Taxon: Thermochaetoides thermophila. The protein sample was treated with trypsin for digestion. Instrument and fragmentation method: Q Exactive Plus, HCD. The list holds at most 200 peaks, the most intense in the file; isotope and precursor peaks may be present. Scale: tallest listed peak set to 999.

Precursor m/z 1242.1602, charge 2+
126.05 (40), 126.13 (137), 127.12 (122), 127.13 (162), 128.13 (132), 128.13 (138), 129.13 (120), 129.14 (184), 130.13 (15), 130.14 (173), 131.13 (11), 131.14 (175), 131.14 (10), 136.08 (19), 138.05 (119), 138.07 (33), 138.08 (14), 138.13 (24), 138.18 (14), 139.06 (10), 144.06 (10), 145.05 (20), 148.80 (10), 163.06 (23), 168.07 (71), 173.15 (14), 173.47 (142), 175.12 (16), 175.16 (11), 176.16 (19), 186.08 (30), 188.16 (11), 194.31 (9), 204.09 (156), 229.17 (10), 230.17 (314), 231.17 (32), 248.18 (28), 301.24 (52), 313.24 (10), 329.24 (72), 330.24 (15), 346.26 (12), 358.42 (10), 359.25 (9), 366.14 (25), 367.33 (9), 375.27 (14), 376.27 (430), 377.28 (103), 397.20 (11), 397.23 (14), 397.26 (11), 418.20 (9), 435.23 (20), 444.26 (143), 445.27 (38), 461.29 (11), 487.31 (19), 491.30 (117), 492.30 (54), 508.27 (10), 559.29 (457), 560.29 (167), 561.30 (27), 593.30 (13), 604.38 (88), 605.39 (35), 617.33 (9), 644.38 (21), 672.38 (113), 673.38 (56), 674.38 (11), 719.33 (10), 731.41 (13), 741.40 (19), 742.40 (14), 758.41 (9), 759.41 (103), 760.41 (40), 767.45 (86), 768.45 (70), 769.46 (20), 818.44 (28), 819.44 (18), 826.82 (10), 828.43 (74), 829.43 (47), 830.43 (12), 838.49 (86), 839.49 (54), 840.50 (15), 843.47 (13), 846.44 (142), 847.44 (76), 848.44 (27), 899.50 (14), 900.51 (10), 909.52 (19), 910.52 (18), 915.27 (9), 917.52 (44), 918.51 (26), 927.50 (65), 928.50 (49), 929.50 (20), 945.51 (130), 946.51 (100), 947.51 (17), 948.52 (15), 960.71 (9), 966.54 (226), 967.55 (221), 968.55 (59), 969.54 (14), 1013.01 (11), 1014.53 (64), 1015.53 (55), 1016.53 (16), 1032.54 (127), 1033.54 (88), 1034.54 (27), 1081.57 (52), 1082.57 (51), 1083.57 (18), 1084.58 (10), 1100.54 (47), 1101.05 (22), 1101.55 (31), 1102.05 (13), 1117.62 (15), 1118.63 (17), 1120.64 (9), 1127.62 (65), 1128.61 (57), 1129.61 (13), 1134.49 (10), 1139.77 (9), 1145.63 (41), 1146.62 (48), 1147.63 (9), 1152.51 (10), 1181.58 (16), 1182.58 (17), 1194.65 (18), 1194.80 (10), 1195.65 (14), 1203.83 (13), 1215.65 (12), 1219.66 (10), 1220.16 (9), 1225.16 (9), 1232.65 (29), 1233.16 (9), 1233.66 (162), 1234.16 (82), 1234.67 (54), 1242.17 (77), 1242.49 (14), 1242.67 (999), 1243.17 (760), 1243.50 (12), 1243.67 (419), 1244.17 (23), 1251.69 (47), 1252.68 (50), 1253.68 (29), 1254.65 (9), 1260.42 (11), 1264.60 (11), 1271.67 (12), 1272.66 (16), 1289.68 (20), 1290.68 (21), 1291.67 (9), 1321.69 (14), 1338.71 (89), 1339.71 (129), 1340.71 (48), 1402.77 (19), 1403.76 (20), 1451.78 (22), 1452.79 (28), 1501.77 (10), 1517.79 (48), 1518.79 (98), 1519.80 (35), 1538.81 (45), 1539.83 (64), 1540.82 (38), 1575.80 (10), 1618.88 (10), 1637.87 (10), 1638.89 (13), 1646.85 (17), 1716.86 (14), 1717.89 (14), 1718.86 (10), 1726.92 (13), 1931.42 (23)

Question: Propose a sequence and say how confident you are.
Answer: {"(tmt)-VDDISSVSISGLDGAAYIDK(tmt)": 0.99}

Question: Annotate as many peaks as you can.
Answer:
126.13  reporter
127.12  reporter
127.13  reporter
128.13  reporter
128.13  reporter
129.13  reporter
129.14  reporter
130.13  reporter
130.14  reporter
131.13  reporter
131.14  reporter
131.14  reporter
136.08  immonium Y
230.17  cleaved tag
231.17  cleaved tag 13C
301.24  a1
329.24  b1
330.24  b1 13C
359.25  y1-17
376.27  y1
377.28  y1 13C
444.26  b2
445.27  b2 13C
491.30  y2
492.30  y2 13C
559.29  b3
560.29  b3 13C
561.30  b3 13C2
604.38  y3
605.39  y3 13C
617.33  y10-18^2+
644.38  a4
672.38  b4
673.38  b4 13C
674.38  b4 13C2
731.41  a5
741.40  b5-18
742.40  b5-18 13C
759.41  b5
760.41  b5 13C
767.45  y4
768.45  y4 13C
769.46  y4 13C2
818.44  a6
819.44  a6 13C
828.43  b6-18
829.43  b6-18 13C
830.43  b6-18 13C2
838.49  y5
839.49  y5 13C
840.50  y5 13C2
846.44  b6
847.44  b6 13C
848.44  b6 13C2
909.52  y6
910.52  y6 13C
917.52  a7
918.51  a7 13C
927.50  b7-18
928.50  b7-18 13C
929.50  b7-18 13C2
945.51  b7
946.51  b7 13C
947.51  b7 13C2
948.52  b7 13C3
966.54  y7
967.55  y7 13C
968.55  y7 13C2
969.54  y7 13C3
1014.53  b8-18
1015.53  b8-18 13C
1016.53  b8-18 13C2
1032.54  b8
1033.54  b8 13C
1034.54  b8 13C2
1081.57  y8
1082.57  y8 13C
1083.57  y8 13C2
1084.58  y8 13C3
1127.62  b9-18
1128.61  b9-18 13C
1129.61  b9-18 13C2
1145.63  b9
1146.62  b9 13C
1147.63  b9 13C2
1194.65  y9
1195.65  y9 13C
1232.65  b10
1233.66  parent-17^2+
1234.16  parent-17^2+ 13C
1234.67  parent-17^2+ 13C2
1242.17  parent^2+
1251.69  y10
1252.68  y10 13C
1253.68  y10 13C2
1271.67  b11-18
1289.68  b11
1290.68  b11 13C
1291.67  b11 13C2
1321.69  y11-17
1338.71  y11
1339.71  y11 13C
1340.71  y11 13C2
1402.77  b12
1403.76  b12 13C
1451.78  y12
1452.79  y12 13C
1517.79  b13
1538.81  y13
1539.83  y13 13C
1540.82  y13 13C2
1716.86  b16

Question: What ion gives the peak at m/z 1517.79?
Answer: m/z 1517.79 is labelled b13, which refers to the first 13 residues (VDDISSVSISGLD), charge 1+.